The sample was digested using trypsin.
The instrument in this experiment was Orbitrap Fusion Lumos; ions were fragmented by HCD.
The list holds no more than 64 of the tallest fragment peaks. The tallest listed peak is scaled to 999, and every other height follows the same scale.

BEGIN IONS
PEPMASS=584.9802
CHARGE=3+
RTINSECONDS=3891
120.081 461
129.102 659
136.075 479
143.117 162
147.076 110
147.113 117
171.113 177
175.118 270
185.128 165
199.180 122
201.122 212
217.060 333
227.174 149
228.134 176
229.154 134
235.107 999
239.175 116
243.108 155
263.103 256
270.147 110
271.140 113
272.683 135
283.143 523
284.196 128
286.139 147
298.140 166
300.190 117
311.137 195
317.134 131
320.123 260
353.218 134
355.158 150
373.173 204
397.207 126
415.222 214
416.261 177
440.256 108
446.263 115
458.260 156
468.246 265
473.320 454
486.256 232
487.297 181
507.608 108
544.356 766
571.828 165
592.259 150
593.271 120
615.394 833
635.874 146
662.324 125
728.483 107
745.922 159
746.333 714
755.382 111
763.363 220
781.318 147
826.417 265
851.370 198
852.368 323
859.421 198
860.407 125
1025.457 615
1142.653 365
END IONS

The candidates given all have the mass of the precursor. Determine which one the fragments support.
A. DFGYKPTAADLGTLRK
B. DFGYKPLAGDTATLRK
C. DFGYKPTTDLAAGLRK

C, DFGYKPTTDLAAGLRK.

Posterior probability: 99%
Marked peaks: 235.107 a2; 615.394 y6; 544.356 y5; 129.102 y1-H2O; 1025.457 b9; 136.075 imm. Y; 120.081 imm. F; 473.320 y4; 1142.653 y11; 320.123 b3; 263.103 b2; 171.113 internal GL; 571.828 y11^2+; 185.128 internal LA; 143.117 internal GL-CO; 745.922 y14^2+; 635.874 y12^2+; 272.683 y5^2+; 593.271 b5-H2O; 147.113 y1; 728.483 y7